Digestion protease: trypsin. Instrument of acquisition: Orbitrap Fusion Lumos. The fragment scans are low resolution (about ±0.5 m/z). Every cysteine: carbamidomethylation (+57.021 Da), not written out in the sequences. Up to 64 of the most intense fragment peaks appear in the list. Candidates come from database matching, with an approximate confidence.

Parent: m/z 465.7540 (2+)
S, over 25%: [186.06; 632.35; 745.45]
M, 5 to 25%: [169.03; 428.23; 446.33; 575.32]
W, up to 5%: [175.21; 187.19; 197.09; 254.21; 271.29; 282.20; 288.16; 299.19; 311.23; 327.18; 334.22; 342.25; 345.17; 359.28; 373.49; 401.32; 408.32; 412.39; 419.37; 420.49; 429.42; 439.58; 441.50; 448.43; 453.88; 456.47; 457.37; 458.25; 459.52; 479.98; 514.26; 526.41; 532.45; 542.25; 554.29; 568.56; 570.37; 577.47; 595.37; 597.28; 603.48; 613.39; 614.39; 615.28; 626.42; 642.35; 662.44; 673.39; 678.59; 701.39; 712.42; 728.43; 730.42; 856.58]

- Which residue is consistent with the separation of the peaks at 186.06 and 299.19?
  A gap of 113.13 fits leucine or isoleucine (L/I), residue mass 113.08.

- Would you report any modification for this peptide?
  No reportable modification.

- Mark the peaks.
  169.03: b2-NH3, 175.21: y1, 186.06: b2, 299.19: b3, 359.28: y3, 446.33: y4, 575.32: y5, 614.39: y6-H2O, 632.35: y6, 745.45: y7

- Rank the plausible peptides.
  #1 GQIGESAIR - confident

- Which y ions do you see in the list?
  y1, y3, y4, y5, y6 and y7.